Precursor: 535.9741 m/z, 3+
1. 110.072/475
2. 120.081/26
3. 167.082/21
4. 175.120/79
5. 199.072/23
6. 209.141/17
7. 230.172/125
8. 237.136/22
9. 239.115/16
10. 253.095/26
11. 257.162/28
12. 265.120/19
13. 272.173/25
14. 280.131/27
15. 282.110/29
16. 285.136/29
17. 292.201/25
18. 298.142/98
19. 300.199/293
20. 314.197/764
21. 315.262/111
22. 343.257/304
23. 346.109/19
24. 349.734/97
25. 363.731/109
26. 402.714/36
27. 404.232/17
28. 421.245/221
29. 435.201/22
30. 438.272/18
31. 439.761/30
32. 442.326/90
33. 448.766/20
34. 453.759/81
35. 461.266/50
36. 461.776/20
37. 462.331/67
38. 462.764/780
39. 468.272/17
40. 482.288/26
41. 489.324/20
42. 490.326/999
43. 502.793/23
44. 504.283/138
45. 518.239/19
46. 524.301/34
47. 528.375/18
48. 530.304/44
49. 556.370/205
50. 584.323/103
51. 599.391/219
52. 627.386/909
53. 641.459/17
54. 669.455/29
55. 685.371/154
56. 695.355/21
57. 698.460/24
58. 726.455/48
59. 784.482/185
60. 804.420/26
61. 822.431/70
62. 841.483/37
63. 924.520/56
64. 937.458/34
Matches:
- (tmt)-IVNIDHTYFVR: 0.99
Modifications: a TMT 6/10/11-plex tag on the N-terminus; Error: +7.9 ppm; Bonds covered: 8 of 10; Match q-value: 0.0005; Taxon: Desulfitobacterium hafniense; Observed mass: 1604.900 Da; Peptide ends: one end was not made by the enzyme
Peak identities:
1. 110.072/475 <Imm-H>
2. 120.081/26 <Imm-F>
3. 167.082/21 <none>
4. 175.120/79 <y_1>
5. 199.072/23 <none>
6. 209.141/17 <none>
7. 230.172/125 <cleaved tag>
8. 237.136/22 <none>
9. 239.115/16 <none>
10. 253.095/26 <none>
11. 257.162/28 <y_2-NH3>
12. 265.120/19 <none>
13. 272.173/25 <none>
14. 280.131/27 <none>
15. 282.110/29 <none>
16. 285.136/29 <none>
17. 292.201/25 <none>
18. 298.142/98 <none>
19. 300.199/293 <none>
20. 314.197/764 <none>
21. 315.262/111 <a_1>
22. 343.257/304 <b_1>
23. 346.109/19 <none>
24. 349.734/97 <none>
25. 363.731/109 <none>
26. 402.714/36 <y_6-H2O++>
27. 404.232/17 <y_3-NH3>
28. 421.245/221 <none>
29. 435.201/22 <none>
30. 438.272/18 <none>
31. 439.761/30 <none>
32. 442.326/90 <b_2>
33. 448.766/20 <none>
34. 453.759/81 <none>
35. 461.266/50 <none>
36. 461.776/20 <none>
37. 462.331/67 <none>
38. 462.764/780 <none>
39. 468.272/17 <none>
40. 482.288/26 <none>
41. 489.324/20 <none>
42. 490.326/999 <none>
43. 502.793/23 <b_7-H2O++>
44. 504.283/138 <none>
45. 518.239/19 <none>
46. 524.301/34 <none>
47. 528.375/18 <a_3>
48. 530.304/44 <none>
49. 556.370/205 <b_3>
50. 584.323/103 <y_4>
51. 599.391/219 <none>
52. 627.386/909 <none>
53. 641.459/17 <a_4>
54. 669.455/29 <b_4>
55. 685.371/154 <y_5>
56. 695.355/21 <none>
57. 698.460/24 <none>
58. 726.455/48 <none>
59. 784.482/185 <b_5>
60. 804.420/26 <y_6-H2O>
61. 822.431/70 <y_6>
62. 841.483/37 <none>
63. 924.520/56 <none>
64. 937.458/34 <y_7>

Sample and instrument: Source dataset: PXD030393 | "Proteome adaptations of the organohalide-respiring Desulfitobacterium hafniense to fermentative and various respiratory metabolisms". Material from Desulfitobacterium hafniense DCB-2 was analysed. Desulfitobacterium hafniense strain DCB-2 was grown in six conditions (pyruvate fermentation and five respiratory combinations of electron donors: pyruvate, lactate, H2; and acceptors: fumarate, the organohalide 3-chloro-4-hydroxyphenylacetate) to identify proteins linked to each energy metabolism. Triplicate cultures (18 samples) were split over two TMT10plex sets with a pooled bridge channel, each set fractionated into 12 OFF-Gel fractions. Experimental condition: strain: DCB-2; material: cells; extract: OFF-Gel peptide fraction; fraction: 09. The protein sample was treated with trypsin for digestion. The instrument was Orbitrap Fusion Lumos, and the fragmentation method was HCD.